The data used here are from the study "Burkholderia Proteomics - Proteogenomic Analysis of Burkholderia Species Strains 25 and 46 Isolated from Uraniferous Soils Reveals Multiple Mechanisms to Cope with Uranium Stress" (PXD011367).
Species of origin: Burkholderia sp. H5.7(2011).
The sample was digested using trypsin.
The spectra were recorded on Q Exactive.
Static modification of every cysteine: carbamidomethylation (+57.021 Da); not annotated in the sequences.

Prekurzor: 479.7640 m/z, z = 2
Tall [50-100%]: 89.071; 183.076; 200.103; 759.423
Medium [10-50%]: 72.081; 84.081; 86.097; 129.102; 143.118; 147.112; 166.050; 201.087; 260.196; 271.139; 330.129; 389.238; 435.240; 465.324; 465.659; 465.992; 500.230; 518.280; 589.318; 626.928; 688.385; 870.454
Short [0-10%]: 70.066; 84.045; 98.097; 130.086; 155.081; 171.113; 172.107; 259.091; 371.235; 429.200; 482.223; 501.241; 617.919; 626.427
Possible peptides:
  AQAVAEEIK: near certain
Modifications: none; Formula: C41H71N11O15; Error: +0.4 ppm; Explained intensity: 69%
Peak labels:
m/z 147.112: y1
m/z 260.196: y2
m/z 389.238: y3
m/z 518.280: y4
m/z 589.318: y5
m/z 688.385: y6
m/z 759.423: y7
m/z 200.103: b2
m/z 271.139: b3
m/z 129.102: y1-H2O
m/z 130.086: y1-NH3
m/z 870.454: y8-NH3
m/z 435.240: y8-H2O^2
m/z 183.076: b2-NH3
m/z 172.107: a2
m/z 143.118: internal-AV-CO
m/z 171.113: internal-AV
m/z 201.087: internal-AE
m/z 259.091: internal-EE
m/z 330.129: internal-AEE
m/z 72.081: Imm-V
m/z 84.045: Imm-E-H2O
m/z 84.081: Imm-K-NH3
m/z 86.097: Imm-L/I